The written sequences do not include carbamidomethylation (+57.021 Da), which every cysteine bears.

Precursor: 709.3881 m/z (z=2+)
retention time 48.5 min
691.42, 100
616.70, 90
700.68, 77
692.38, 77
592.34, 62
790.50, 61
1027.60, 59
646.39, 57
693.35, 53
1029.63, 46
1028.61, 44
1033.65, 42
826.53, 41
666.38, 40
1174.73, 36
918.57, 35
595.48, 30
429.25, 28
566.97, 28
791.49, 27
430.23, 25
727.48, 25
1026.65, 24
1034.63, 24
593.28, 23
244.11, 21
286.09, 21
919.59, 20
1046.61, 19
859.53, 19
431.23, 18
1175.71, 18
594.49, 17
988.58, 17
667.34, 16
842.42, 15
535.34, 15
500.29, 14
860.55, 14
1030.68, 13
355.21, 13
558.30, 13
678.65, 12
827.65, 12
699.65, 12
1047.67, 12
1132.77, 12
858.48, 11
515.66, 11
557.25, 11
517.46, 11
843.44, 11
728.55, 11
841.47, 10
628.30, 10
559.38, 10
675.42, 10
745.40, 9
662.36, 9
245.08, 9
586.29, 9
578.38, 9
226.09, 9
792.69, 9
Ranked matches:
1. GEVVDKVVGYQPK (prob. 99%)
PTMs: none | Molecular formula: C64H104N16O20 | Theoretical neutral mass: 1416.7613 Da | Precursor error: +0.3 ppm | Cleavages seen: 10 of 12 | From protein: Thioredoxin (HNR31_000484, A0A7V9Z462) | Position in protein: 81-93 | Organism: Thermaerobacillus caldiproteolyticus | Precursor neutral mass: 1416.762 Da | Order not fixed by the main ion series: G1-E2, P12-K13
Explained peaks: 244.11 y2, 286.09 b3, 355.21 y3-17, 500.29 b5, 535.34 y4, 566.97 y10^2, 592.34 y5, 593.28 y5 M+1, 616.70 y11^2, 628.30 b6, 691.42 y6, 700.68 prec-18^2, 727.48 b7, 728.55 b7 M+1, 790.50 y7, 791.49 y7 M+1, 826.53 b8, 827.65 b8 M+1, 918.57 y8, 919.59 y8 M+1, 1033.65 y9, 1034.63 y9 M+1, 1046.61 b10, 1047.67 b10 M+1, 1132.77 y10, 1174.73 b11, 1175.71 b11 M+1

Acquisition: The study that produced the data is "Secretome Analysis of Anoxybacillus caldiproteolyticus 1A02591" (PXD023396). The sample was prepared from Thermaerobacillus caldiproteolyticus. Sample conditions: strain: 1A02591; material: culture supernatant (secretome); medium: casein medium (0.3% casein, 0.2% yeast extract, artificial seawater, pH 7.5); time: 12 h growth at 55°C; extract: TCA/acetone precipitated proteins, trypsin digest; genome: JAEILW000000000. Protease used: trypsin. The instrument in this experiment was LTQ Orbitrap Elite; ions were fragmented by CID. Fragment masses are of low resolution, good to about 0.5 m/z.